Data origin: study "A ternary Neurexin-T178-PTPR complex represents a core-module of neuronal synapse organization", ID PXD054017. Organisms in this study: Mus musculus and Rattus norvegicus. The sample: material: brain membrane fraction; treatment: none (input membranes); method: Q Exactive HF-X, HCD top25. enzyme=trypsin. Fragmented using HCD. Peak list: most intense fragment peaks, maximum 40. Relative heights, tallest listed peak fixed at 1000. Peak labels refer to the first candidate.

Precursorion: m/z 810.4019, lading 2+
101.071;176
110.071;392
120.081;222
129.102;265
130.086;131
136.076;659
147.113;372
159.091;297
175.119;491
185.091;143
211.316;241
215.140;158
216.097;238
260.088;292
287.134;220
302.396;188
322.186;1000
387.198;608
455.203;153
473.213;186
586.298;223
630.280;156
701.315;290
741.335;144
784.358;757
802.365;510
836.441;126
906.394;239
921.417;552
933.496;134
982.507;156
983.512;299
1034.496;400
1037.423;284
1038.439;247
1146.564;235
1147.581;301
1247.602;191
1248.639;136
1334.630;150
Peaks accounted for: {"175.12": "y1 +R", "322.19": "y2 +F", "784.36": "y6", "921.42": "y7 +H", "1034.50": "y8 +I", "1147.58": "y9 +I", "216.10": "b3 +SAG", "287.13": "b4 +A", "473.21": "b5 +W", "586.30": "b6 +I", "836.44": "b8 +IH", "933.50": "b9 +P", "455.20": "b5-H2O", "110.07": "immonium H", "120.08": "immonium F", "136.08": "immonium Y", "159.09": "immonium W"}
Best candidate: SAGAWIIHPYSDFR (0.99)
Chemical formula: C76H106N20O20
Theoretical neutral mass: 1618.7892 Da
Cleavages seen: 9 of 13
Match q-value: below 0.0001
Neutral mass: 1618.789 Da